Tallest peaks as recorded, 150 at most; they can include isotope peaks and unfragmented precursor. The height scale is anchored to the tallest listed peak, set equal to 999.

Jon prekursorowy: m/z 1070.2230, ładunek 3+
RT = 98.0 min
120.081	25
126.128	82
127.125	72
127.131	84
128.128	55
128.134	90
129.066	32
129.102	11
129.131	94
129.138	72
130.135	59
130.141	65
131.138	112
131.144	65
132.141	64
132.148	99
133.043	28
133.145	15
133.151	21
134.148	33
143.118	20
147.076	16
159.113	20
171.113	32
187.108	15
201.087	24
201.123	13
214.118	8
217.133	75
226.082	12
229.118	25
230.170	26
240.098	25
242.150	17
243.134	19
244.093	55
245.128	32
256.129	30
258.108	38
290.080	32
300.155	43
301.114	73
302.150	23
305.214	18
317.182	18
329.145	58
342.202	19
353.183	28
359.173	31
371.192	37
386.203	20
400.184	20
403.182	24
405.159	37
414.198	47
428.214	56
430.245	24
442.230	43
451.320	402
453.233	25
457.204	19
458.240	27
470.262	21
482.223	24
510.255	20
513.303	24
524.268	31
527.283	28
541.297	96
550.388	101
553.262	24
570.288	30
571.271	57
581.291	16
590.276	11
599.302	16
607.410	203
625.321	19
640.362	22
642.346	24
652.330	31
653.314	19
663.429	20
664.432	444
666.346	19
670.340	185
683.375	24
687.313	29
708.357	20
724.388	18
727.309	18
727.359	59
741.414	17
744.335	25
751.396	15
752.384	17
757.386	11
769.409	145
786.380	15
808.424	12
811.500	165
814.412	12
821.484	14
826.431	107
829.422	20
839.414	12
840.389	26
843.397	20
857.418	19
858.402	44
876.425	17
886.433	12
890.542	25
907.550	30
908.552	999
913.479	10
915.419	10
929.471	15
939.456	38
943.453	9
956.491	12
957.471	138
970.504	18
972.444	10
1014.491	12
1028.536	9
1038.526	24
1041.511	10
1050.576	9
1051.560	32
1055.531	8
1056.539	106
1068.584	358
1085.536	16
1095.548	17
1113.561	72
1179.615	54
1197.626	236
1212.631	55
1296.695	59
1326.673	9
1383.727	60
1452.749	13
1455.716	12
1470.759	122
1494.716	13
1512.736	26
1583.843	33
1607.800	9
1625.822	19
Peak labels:
ion	m/z
y1 +K[+304.2071]	451.320
y2 +V	550.388
y3 +G	607.410
y4 +G	664.432
y5 +F	811.500
y6 +P	908.552
y7 +C[+57.0215]	1068.584
y8 +E	1197.626
y9 +V	1296.695
y10 +S	1383.727
y11 +S	1470.759
y12 +I	1583.843
y25^3+	970.504
b2 +VA	171.113
b3 +E	300.155
b4 +Q	428.214
b5 +L	541.297
b6 +E	670.340
b7 +V	769.409
b8 +G	826.431
b9 +M	957.471
b10 +V	1056.539
b11 +G	1113.561
b12 +V	1212.631
b13 +N	1326.673
b14 +E	1455.716
b15 +G	1512.736
b16 +L	1625.822
y7-NH3	1051.560
y8-H2O	1179.615
y11-H2O	1452.749
b5-NH3	524.268
b6-H2O	652.330
b6-NH3	653.314
b7-H2O	751.396
b7-NH3	752.384
b8-H2O	808.424
b9-H2O	939.456
b10-H2O	1038.526
b11-H2O	1095.548
b15-H2O	1494.716
b16-H2O	1607.800
a2	143.118
a5	513.303
a6	642.346
a7	741.414
a9	929.471
SV-CO internal	159.113
SV internal	187.108
AE internal	201.087
IS internal	201.123
VN internal	214.118
PF-CO internal	217.133
NE-H2O internal	226.082
EV internal	229.118
EQ-H2O internal	240.098
QL internal	242.150
LE internal	243.134
NE internal	244.093
PF internal	245.128
EQ internal	258.108
EC[+57.0215] internal	290.080
NEG internal	301.114
PFG internal	302.150
AEQ internal	329.145
LEV internal	342.202
EQL-H2O internal	353.183
PFGG internal	359.173
EQL internal	371.192
GVNE internal	400.184
SSVE internal	403.182
C[+57.0215]PF internal	405.159
NEGL internal	414.198
AEQL internal	442.230
PFGGV internal	458.240
QLEV internal	470.262
immonium F	120.081
immonium C(cam)	133.043
intact tag	305.214
reporter	126.128
reporter	127.125
reporter	127.131
reporter	128.128
reporter	128.134
reporter	129.131
reporter	129.138
reporter	130.135
reporter	130.141
reporter	131.138
reporter	131.144
reporter	132.141
reporter	132.148
reporter	133.145
reporter	133.151
reporter	134.148
Sequence: VAEQLEVGMVGVNEGLISSVEC[+57.0215]PFGGVK[+304.2071] [0.99]
Theoretical neutral mass: 3207.6480 Da | Precursor error: -0.3 ppm | Matched intensity: 86% | Bond coverage: 26 of 27 | Protein match: Succinate-semialdehyde dehydrogenase, mitochondrial (Aldh5a1, P51650) | Precursor neutral mass: 3207.647 Da | Stretches of unproven order: V1-A2

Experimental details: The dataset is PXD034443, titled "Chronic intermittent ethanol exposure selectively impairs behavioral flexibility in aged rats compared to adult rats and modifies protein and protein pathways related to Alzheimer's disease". Derived from Rattus norvegicus. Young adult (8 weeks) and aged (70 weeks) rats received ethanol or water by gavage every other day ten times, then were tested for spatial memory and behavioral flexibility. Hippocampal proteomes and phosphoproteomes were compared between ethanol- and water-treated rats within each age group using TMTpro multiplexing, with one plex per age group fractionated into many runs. The sample: material: hippocampus; time: young adult (8 weeks old at start); tmt mix: ethanol gavage and water gavage rats; fraction: 21. Proteolytic enzyme: trypsin. Mass spectrometer used: Q Exactive HF.